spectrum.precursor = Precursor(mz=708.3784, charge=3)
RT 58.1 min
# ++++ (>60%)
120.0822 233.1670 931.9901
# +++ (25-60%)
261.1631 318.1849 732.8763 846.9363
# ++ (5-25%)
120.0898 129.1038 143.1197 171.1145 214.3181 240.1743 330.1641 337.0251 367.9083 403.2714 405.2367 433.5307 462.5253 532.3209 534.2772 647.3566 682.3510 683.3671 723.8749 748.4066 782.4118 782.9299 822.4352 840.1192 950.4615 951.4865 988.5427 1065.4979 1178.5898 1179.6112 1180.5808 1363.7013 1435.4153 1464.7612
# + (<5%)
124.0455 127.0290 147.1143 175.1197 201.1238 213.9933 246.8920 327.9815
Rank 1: FLGLEVTGKLDSDTLEVMR [99%]
Mods: none
Theoretical neutral mass: 2122.0980 Da
Error: +7.2 ppm
Explained intensity: 76%
Source protein: Stromelysin-1 (MMP3, P08254)
Position in protein: 70-88
Species: Homo sapiens
Fragment annotation: F immonium = 120.0822, int. LG-CO = 143.1197, int. LG = 171.1145, y(1)+ = 175.1197, int. VT = 201.1238, a(2)+ = 233.1670, b(2)+ = 261.1631, b(3)+ = 318.1849, y(3)+ = 405.2367, y(4)+ = 534.2772, y(5)+ = 647.3566, y(12)++ = 682.3510, y(13)-H2O++ = 723.8749, y(13)++ = 732.8763, y(6)+ = 748.4066, y(14)++ = 782.4118, y(15)++ = 846.9363, y(17)++ = 931.9901, y(8)+ = 950.4615, y(18)++ = 988.5427, y(9)+ = 1065.4979, y(10)+ = 1178.5898, y(12)+ = 1363.7013, y(13)+ = 1464.7612

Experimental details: The origin of the sample is Homo sapiens. The protein sample was treated with trypsin for digestion. Note that fragmentation was by HCD.